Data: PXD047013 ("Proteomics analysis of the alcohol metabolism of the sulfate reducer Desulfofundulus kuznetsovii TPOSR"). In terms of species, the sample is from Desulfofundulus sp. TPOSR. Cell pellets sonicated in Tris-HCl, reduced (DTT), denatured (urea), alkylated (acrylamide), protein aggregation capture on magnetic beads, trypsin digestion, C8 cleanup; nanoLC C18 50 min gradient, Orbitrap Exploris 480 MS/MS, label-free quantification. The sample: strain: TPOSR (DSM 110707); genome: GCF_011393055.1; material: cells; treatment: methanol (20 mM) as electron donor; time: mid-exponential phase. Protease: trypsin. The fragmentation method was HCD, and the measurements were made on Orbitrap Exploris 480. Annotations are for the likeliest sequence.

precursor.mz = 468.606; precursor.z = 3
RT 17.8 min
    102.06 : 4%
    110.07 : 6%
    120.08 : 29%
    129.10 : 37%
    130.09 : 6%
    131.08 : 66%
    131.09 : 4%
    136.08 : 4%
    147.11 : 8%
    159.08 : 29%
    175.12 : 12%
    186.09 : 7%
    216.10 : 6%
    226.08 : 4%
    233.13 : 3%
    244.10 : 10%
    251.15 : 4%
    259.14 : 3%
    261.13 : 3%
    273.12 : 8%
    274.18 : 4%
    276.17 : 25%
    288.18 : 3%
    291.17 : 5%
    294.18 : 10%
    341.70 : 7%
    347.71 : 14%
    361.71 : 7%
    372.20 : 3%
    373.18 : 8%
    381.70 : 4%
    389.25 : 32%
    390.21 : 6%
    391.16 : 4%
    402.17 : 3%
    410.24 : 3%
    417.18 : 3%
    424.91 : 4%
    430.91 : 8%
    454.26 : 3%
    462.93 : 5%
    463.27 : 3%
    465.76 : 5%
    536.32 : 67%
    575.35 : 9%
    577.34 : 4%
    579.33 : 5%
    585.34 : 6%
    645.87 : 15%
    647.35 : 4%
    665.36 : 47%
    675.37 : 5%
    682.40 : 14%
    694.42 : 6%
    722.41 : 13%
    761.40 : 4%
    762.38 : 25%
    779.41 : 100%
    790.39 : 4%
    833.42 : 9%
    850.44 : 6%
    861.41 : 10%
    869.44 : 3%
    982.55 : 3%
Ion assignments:
* 110.07 = immonium H
* 120.08 = immonium F
* 129.10 = y1-H2O
* 130.09 = y1-NH3
* 136.08 = immonium Y
* 147.11 = y1
* 251.15 = b2
* 288.18 = b5++
* 294.18 = y2
* 341.70 = y5++
* 361.71 = b6++
* 410.24 = b7++
* 430.91 = y10+++
* 462.93 = prec-NH3+++
* 575.35 = b5
* 577.34 = y9++
* 585.34 = y4
* 645.87 = y10++
* 665.36 = y5-NH3
* 682.40 = y5
* 694.42 = a6
* 722.41 = b6
Putative peptide: LHRPAFPYKFK, probability 99%
Mods: none
Matched intensity: 32%
Cleavages seen: 7 of 10
Measured neutral mass: 1402.796 Da
Stretches of unproven order: R3-A5, Y8-K9